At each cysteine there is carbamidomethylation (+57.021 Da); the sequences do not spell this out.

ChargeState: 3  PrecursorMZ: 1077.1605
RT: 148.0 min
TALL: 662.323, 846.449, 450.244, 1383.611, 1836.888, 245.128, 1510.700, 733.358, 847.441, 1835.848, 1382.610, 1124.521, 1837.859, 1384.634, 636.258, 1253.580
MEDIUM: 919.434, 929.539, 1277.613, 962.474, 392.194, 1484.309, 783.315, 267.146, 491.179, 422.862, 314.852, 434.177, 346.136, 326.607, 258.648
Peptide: FPFFEDTFSEFPEVKEEYDLAPDFQR - fairly high, 90%
Calculated monoisotopic mass: 3228.4604 Da
Precursor error: -0.2 ppm
Bonds covered: 12 of 25
Source protein: AMP deaminase 2 (MEDL_34808, A0A8S3SWV5)
Organism: Mytilus edulis
Peak identities: 450.244 (y3), 662.323 (y5), 733.358 (y6), 846.449 (y7), 1124.521 (y9), 1253.580 (y10), 1382.610 (y11), 1510.700 (y12), 1835.848 (y15), 245.128 (b2), 392.194 (b3), 783.315 (b6), 636.258 (internal PFFED)

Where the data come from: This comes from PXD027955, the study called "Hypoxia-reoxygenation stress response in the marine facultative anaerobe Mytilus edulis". Species: Mytilus edulis. The sample: material: digestive gland mitochondria; extract: phosphoprotein enrichment; treatment: hypoxia-reoxygenation (10 min anoxia, 15 min reoxygenation). Digestion of the proteins employed trypsin. Note that the instrument was Q Exactive.